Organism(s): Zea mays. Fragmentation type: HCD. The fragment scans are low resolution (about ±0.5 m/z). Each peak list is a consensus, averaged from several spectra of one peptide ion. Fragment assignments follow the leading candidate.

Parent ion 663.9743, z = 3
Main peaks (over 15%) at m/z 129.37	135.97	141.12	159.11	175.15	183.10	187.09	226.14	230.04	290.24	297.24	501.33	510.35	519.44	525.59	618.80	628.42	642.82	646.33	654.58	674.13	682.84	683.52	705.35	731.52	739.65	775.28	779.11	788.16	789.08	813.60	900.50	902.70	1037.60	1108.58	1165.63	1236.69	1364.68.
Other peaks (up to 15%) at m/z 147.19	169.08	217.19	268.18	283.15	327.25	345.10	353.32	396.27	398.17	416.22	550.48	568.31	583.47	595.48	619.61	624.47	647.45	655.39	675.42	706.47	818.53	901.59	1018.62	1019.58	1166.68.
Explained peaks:
- 788.16: y16^2
- 682.84: y14^2
- 900.50: y8
- 1037.60: y9
- 739.65: y15^2
- 1165.63: y11
- 187.09: b2
- 175.15: y1
- 813.60: y7
- 135.97: imm. Y
- 902.70: y19^2
- 159.11: a2
- 226.14: b3-H2O
- 519.44: y9^2
- 1364.68: y14
- 654.58: y13^2
- 618.80: y12^2
- 1108.58: y10
- 1236.69: y12
- 901.59: y8 13C
- 416.22: b5
- 169.08: b2-H2O
- 1166.68: y11 13C
- 583.47: y11^2
- 1019.58: y9-H2O
- 595.48: y5
- 283.15: b4-H2O
- 398.17: b5-H2O
Proposed peptide: ADGGDPLGAAGAHSSMYASVR
Probability correct: 0.99
Formula: C82H128N26O30S; Bonds covered: 13 of 20; Residues whose order the peaks leave open: A1-D2, G3-D5, S15-M16, Y17-V20